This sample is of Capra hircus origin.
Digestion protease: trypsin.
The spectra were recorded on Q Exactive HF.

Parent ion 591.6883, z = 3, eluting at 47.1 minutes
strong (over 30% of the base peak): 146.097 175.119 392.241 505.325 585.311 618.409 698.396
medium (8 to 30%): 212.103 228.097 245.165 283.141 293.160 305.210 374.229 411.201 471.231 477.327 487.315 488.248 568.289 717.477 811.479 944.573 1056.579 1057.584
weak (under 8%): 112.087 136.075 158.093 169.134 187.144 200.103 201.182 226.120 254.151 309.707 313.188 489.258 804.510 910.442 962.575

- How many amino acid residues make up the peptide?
  Residues: 14.

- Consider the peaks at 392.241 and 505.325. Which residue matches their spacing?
  The gap is 113.084, which matches leucine or isoleucine (L/I), residue mass 113.084.

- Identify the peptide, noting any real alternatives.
  [+304.2054]-SILVSGTILPNAQR
Confidence: 0.99

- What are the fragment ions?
  Imm-R-NH3 (112.09) | y1-NH3 (158.09) | y1 (175.12) | AQ internal (200.10) | PN internal (212.10) | PNA internal (283.14) | y5(2+) (293.16) | cleaved tag (305.21) | b1 (392.24) | PNAQ internal (411.20) | y4-NH3 (471.23) | a2 (477.33) | b2-H2O (487.32) | b2 (505.33) | y5-NH3 (568.29) | y5 (585.31) | b3 (618.41) | y6 (698.40) | b4 (717.48) | b5 (804.51) | y7 (811.48) | b7-H2O (944.57) | b7 (962.58) | y10 (1056.58) | y10+i (1057.58)

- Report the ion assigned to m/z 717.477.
  m/z 717.477 is labelled b4, which refers to the first 4 residues (SILV), charge 1+.

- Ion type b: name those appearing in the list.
  b1, b2, b3, b4, b5 and b7.

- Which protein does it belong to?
  Galectin (LOC102184087, A0A452E0Z6), residues 227 to 240 (shared; other genes: 2).

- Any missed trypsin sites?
  No missed sites.